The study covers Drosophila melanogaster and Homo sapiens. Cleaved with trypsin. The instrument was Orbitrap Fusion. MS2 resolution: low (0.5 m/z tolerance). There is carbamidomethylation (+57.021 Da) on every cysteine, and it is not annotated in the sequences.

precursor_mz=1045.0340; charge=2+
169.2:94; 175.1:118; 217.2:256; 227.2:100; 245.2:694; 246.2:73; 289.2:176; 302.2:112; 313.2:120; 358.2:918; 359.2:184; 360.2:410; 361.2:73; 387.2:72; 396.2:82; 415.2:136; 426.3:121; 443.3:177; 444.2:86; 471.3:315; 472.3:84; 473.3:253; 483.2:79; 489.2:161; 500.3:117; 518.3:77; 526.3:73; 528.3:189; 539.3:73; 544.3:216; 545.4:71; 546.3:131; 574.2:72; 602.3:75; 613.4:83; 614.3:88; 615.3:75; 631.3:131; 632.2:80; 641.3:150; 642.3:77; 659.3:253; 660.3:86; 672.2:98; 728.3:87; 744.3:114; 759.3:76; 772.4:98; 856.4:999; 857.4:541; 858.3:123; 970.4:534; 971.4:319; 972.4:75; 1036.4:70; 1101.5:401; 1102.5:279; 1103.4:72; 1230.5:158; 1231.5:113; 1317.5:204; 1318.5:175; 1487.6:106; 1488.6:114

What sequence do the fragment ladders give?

A neutral mass of 2088.053 Da follows from the precursor at m/z 1045.0340 with charge 2+.

y series from the C-terminal end, starting value H2O + H+ (19.018):
y1 175.1: +156.1 = R
y2 289.2: +114.1 = N
y3 360.2: +71.0 = A
y4 473.3: +113.1 = L/I
y5 544.3: +71.0 = A
y6 672.2: +127.9 = K/Q
y7 759.3: +87.1 = S
y8 856.4: +97.1 = P
y9 970.4: +114.0 = N
y10 1101.5: +131.1 = M
y11 1230.5: +129.0 = E
y12 1317.5: +87.0 = S
y14 1487.6: +170.1 = a gap consistent with A + V, or G + L/I
Step from the final y ion to the whole peptide (MH+): 601.5 = an open gap

From a start of one proton (1.007), the b ions read from the N-terminal end:
b2 245.2: +244.2 = a gap consistent with D + E, or F + P, or L/I + M, or M(+15.99) + P
b3 358.2: +113.0 = L/I
b4 471.3: +113.1 = L/I
b5 602.3: +131.0 = M
b6 659.3: +57.0 = G
b7 772.4: +113.1 = L/I

Partial sequence: [gap 244.2]LLMGLSEMNPS(K/Q)ALANR. Each L may be isoleucine.

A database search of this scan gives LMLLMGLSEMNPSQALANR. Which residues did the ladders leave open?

244.2 = LM (calculated 244.125)
The peptide's calculated mass is 2088.053 Da.

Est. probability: 0.99
Identified fragments: 175.1 (y1), 217.2 (a2), 227.2 (b2-H2O), 245.2 (b2), 289.2 (y2), 358.2 (b3), 359.2 (b3 isotope), 360.2 (y3), 361.2 (y3 isotope), 443.3 (a4), 471.3 (b4), 472.3 (b4 isotope), 473.3 (y4), 526.3 (y5-H2O), 544.3 (y5), 545.4 (y5 isotope), 574.2 (a5), 602.3 (b5), 631.3 (a6), 641.3 (b6-H2O), 642.3 (b6-H2O isotope), 659.3 (b6), 660.3 (b6 isotope), 672.2 (y6), 744.3 (a7 or y14++), 759.3 (y7), 772.4 (b7), 856.4 (y8), 857.4 (y8 isotope), 970.4 (y9), 971.4 (y9 isotope), 1101.5 (y10), 1102.5 (y10 isotope), 1230.5 (y11), 1231.5 (y11 isotope), 1317.5 (y12), 1318.5 (y12 isotope), 1487.6 (y14), 1488.6 (y14 isotope)